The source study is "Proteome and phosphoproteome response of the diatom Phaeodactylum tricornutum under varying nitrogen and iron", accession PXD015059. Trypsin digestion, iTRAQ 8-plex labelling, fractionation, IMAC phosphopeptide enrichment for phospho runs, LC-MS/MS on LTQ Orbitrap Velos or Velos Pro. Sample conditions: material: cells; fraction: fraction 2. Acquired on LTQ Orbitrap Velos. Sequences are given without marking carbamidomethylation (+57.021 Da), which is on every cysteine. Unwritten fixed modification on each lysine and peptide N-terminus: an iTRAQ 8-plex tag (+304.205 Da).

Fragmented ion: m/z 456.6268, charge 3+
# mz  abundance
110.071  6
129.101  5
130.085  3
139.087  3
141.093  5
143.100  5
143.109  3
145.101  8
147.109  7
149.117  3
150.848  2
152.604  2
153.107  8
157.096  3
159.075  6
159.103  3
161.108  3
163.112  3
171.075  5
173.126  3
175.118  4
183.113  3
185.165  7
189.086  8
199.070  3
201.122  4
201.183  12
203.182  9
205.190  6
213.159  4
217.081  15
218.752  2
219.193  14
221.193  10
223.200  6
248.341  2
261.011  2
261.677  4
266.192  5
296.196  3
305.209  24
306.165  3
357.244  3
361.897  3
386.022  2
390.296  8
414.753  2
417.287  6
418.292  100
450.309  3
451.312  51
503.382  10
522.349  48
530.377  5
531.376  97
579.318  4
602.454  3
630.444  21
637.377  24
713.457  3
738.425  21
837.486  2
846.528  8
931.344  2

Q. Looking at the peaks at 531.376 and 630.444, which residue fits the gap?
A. The gap equals 99.068 and corresponds to valine (V), which has a residue mass of 99.068.

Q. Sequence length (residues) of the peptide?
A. Number of residues: 7.

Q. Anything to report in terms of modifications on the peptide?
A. No reportable modification.

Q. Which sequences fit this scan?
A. ILVTDAK (prob. 99%)

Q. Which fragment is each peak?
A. 173.126 -> int VT-CO; 183.113 -> int VT-H2O; 185.165 -> int LV-CO; 189.086 -> int TD-CO; 199.070 -> int TD-H2O; 201.122 -> int VT; 213.159 -> int LV; 217.081 -> int TD; 261.677 -> y2²⁺; 305.209 -> intact tag; 390.296 -> a1; 418.292 -> b1; 451.312 -> y1; 503.382 -> a2; 522.349 -> y2; 531.376 -> b2; 602.454 -> a3; 630.444 -> b3; 637.377 -> y3; 738.425 -> y4; 837.486 -> y5; 846.528 -> b5